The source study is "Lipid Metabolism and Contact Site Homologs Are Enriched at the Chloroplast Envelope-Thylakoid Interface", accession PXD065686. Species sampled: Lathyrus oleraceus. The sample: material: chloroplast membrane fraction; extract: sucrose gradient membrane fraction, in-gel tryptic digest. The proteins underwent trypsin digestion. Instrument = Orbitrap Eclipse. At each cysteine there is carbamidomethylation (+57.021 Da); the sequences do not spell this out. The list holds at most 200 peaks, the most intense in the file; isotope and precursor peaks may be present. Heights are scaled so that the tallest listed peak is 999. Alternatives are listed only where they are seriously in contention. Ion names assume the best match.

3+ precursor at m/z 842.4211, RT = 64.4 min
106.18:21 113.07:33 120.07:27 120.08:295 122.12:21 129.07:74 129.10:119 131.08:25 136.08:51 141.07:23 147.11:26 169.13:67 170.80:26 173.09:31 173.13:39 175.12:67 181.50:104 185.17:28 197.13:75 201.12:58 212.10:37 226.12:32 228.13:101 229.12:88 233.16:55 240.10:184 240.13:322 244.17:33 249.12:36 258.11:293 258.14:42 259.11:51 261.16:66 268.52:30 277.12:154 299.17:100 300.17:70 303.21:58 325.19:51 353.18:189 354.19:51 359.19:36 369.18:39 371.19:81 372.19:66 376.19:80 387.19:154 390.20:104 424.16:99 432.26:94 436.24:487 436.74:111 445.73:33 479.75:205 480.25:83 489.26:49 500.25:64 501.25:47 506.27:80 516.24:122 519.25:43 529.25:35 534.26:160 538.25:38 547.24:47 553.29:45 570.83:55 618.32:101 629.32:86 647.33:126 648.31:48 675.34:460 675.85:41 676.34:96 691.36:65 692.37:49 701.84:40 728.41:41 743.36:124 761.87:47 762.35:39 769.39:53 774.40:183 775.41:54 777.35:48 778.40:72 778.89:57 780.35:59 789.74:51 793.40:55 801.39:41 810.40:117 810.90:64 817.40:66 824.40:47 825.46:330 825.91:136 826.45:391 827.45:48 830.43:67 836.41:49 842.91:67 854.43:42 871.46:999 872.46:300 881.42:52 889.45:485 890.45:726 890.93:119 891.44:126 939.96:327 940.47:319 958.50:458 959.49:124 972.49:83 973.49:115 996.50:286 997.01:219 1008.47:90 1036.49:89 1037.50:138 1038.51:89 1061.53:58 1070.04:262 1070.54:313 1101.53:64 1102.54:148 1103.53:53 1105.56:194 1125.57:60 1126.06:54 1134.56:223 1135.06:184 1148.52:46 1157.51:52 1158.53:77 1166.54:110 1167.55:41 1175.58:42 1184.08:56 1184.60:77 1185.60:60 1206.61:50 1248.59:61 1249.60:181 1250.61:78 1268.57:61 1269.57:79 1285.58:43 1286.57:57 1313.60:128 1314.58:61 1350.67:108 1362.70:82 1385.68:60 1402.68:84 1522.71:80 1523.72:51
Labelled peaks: 147.11 y1, 303.21 y2, 432.26 y3, 618.32 y5, 675.34 y6, 774.40 y7, 871.46 y8, 436.24 y8²⁺, 958.50 y9, 479.75 y9²⁺, 1105.56 y10, 553.29 y10²⁺, 1206.61 y11, 1350.67 y13, 1522.71 y15, 825.91 y16²⁺, 939.96 y18²⁺, 996.50 y19²⁺, 1070.04 y20²⁺, 1134.56 y21²⁺, 387.19 b4, 534.26 b5, 129.10 y1-H2O, 854.43 y8-NH3, 817.40 y16-NH3²⁺, 881.42 y17-H2O²⁺, 1061.53 y20-NH3²⁺, 141.07 b2-H2O, 240.13 b3-H2O, 369.18 b4-H2O, 516.24 b5-H2O, 1402.68 b14-H2O, 701.84 b14-H2O²⁺, 131.08 a2, 359.19 a4, 169.13 internal PV-CO, 173.13 internal TV-CO, 197.13 internal PV, 201.12 internal TV, 229.12 internal VE, 233.16 internal FI-CO, 249.12 internal TF, 261.16 internal FI, 277.12 internal EF, 372.19 internal EFI-H2O, 376.19 internal VEF, 390.20 internal EFI, 120.08 imm(F), 436.74 y8²⁺ iso1, 480.25 y9²⁺ iso1, 676.34 y6 iso1, 775.41 y7 iso1, 872.46 y8 iso1, 940.47 y18²⁺ iso1, 959.49 y9 iso1, 997.01 y19²⁺ iso1, 1070.54 y20²⁺ iso1, 1135.06 y21²⁺ iso1, 1523.72 y15 iso1
Top hit: GTVEFIVEKGDGSTFSPVGGEERK
Conf.: near certain, 99%
Modified residues: none; Bonds covered: 17 of 23; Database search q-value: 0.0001; From protein: Cytochrome P450 monooxygenase 37 (KIW84_044339, A0A9D5AVA3); Protein positions: 243-266